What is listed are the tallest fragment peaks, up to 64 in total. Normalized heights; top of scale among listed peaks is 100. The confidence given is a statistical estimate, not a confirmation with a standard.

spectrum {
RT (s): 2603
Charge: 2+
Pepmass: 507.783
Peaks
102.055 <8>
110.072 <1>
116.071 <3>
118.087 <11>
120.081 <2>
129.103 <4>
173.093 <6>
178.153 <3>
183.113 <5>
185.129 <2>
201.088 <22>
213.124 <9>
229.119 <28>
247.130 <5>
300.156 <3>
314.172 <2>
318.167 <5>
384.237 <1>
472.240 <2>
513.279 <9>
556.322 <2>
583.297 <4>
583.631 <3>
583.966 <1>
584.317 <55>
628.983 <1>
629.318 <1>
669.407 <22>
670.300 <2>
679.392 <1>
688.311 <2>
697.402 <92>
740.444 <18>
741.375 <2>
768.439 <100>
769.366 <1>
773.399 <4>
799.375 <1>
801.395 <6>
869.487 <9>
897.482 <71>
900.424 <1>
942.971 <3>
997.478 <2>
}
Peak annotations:
118.09	y1
247.13	y2
318.17	y3
384.24	b3
513.28	b4
584.32	b5
697.40	b6
768.44	b7
897.48	b8
229.12	y2-18
300.16	y3-18
741.38	y7-18
679.39	b6-18
556.32	a5
669.41	a6
740.44	a7
869.49	a8
173.09	internal-EA-28
185.13	internal-AI
201.09	internal-EA
314.17	internal-EAI
102.06	immonium E
Matches: {"RVQEAIAEV": 0.99}
Modified residues: none
Explained intensity: 88%
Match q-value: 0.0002
Taxon: Homo sapiens

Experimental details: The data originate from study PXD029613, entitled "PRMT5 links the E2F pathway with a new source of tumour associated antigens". In terms of species, the sample is from Homo sapiens. The sample: strain: HCT116; material: colon cancer cells. No digest: the peptides were measured without adding a protease. Instrument for these spectra: Orbitrap Fusion Lumos.